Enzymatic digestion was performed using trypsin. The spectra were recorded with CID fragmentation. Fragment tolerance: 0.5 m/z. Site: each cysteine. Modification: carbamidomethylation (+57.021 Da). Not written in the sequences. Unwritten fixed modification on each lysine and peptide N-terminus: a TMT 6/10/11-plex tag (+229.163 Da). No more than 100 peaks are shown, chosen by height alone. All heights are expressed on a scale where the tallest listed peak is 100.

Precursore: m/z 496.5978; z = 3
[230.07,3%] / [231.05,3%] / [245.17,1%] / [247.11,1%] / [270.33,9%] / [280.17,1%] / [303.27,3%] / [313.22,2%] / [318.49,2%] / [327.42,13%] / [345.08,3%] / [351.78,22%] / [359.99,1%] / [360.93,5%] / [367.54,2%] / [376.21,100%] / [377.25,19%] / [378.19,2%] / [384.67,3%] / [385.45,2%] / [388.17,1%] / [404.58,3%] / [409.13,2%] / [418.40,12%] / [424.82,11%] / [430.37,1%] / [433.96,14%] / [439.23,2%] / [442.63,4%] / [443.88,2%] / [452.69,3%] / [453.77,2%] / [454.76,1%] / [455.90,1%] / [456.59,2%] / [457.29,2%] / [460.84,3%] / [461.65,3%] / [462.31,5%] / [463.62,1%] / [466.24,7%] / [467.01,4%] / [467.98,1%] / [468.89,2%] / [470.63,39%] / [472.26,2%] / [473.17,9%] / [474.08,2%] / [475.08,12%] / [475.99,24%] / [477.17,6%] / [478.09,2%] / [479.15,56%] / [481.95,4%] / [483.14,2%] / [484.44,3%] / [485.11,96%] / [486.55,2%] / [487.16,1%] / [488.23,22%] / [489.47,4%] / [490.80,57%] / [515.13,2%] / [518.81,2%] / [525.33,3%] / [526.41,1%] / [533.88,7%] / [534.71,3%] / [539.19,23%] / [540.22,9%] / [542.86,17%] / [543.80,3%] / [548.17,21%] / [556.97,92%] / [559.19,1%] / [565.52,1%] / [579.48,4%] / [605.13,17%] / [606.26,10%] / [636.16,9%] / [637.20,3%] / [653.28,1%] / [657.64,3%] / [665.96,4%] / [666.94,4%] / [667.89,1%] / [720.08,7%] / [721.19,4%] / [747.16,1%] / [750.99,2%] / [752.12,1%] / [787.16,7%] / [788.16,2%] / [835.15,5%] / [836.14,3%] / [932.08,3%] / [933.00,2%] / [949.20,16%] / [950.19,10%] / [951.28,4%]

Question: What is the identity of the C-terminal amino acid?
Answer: That is lysine (K).

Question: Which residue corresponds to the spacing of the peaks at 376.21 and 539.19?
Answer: For a gap of 162.98, the match is tyrosine (Y), with residue mass 163.06.

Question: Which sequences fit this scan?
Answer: FVEDDNYK
Match probability: 0.99

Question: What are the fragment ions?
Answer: 270.33 is y2²⁺, 351.78 is b4-H2O²⁺, 376.21 is y1, 377.25 is y1 isotope, 384.67 is y4²⁺, 418.40 is b5²⁺, 475.08 is b6²⁺, 475.99 is b2, 477.17 is b2 isotope, 490.80 is precursor-H2O³⁺, 539.19 is y2, 540.22 is y2 isotope, 556.97 is b7²⁺, 605.13 is b3, 636.16 is y3-NH3, 637.20 is y3-NH3 isotope, 720.08 is b4, 721.19 is b4 isotope, 835.15 is b5, 949.20 is b6, 950.19 is b6 isotope

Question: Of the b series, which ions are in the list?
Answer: b2, b3, b4, b5, b6 and b7.

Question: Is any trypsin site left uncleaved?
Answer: The peptide contains none.